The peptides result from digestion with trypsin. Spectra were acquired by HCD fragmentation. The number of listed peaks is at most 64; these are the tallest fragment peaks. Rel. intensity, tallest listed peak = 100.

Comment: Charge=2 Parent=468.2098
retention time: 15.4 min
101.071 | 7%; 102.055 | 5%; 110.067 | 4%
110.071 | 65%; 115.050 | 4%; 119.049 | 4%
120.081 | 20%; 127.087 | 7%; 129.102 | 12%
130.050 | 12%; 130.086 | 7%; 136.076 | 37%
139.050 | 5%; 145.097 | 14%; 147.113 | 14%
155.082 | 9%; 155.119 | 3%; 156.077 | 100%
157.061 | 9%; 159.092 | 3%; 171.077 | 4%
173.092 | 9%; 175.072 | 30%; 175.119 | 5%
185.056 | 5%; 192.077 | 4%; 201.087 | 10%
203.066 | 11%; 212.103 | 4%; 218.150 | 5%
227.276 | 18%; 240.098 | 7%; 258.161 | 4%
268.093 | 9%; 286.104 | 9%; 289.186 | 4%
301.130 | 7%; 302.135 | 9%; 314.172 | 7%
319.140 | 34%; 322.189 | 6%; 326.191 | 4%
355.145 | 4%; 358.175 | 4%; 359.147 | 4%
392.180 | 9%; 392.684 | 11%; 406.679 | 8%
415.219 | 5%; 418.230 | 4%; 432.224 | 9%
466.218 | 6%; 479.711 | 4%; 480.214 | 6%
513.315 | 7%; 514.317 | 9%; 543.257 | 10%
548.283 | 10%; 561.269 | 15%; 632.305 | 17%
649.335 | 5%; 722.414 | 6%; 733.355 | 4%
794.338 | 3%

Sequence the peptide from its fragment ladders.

The precursor has m/z 468.2098 and charge 2+, which gives a neutral mass of 934.405 Da.

y series, reading in from the C-terminus, initial value water plus a proton (19.018):
y1 156.077: +137.059 = H
y2 319.140: +163.063 = Y
y3 432.224: +113.084 = L/I
y4 561.269: +129.045 = E
y5 632.305: +71.036 = A
y6 733.355: +101.050 = T
From the final y ion to the full peptide (MH+): 202.06 = possibly D + S

Result: [202.06]TAELYH, incomplete where a mass is shown. Each L may be isoleucine.

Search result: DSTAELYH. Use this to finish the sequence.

DS accounts for the 202.06 gap (calc. 202.059).
Whole peptide: calculated 934.403 Da, measured 934.405.

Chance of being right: 0.99
Annotation: y1+ = 156.077, y2+ = 319.140, y3+ = 432.224, y4+ = 561.269, y5+ = 632.305, y6+ = 733.355, b2+ = 203.066, y2-H2O+ = 301.130, y4-H2O+ = 543.257, y6-H2O++ = 358.175, b2-H2O+ = 185.056, b3-H2O+ = 286.104, a2+ = 175.072, int TA-CO = 145.097, int TA-H2O = 155.082, int TA = 173.092, int AE = 201.087, int TAE = 302.135, int AEL = 314.172, int TAEL = 415.219, immonium E = 102.055, immonium H = 110.071, immonium Y = 136.076